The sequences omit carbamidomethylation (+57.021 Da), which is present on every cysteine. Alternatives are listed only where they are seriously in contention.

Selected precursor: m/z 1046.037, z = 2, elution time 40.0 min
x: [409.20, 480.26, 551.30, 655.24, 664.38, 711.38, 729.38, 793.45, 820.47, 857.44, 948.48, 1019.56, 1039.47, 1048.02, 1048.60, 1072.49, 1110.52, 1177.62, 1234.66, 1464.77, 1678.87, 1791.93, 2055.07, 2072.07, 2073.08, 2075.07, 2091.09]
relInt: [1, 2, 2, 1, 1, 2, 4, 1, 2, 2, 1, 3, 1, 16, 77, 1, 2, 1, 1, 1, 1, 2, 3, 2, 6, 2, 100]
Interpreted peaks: 480.26 (y4), 551.30 (y5 +A), 664.38 (y6 +I), 820.47 (y8 +GV), 1019.56 (y11 +GAA), 1177.62 (y13 +GT), 1234.66 (y14 +G), 1678.87 (y19), 1791.93 (y20 +I), 729.38 (b7), 857.44 (b9 +GA), 711.38 (b7-H2O), 2091.09 (prec)
Sequence: EGIISQTGAGGTGAAGVIAAAYR
Match confidence: fairly confident
Modified residues: none; Calculated monoisotopic mass: 2090.0756 Da; Matched intensity: 52%; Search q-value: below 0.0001; Protein match: TonB-linked outer membrane protein, SusC/RagA family (SAMN05444388_11270, A0A1M5TWI7); Position in protein: 359-381; Organism: Flavobacterium johnsoniae; Observed mass: 2090.059 Da; Order not fixed by the main ion series: E1-I3, S5-T7, G8-A9, G11-T12, G13-A15, G16-V17, A20-R23

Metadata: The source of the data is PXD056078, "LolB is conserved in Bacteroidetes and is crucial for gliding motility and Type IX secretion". Sample organism: Flavobacterium johnsoniae. Proteins were digested with trypsin. MS instrument: timsTOF Pro.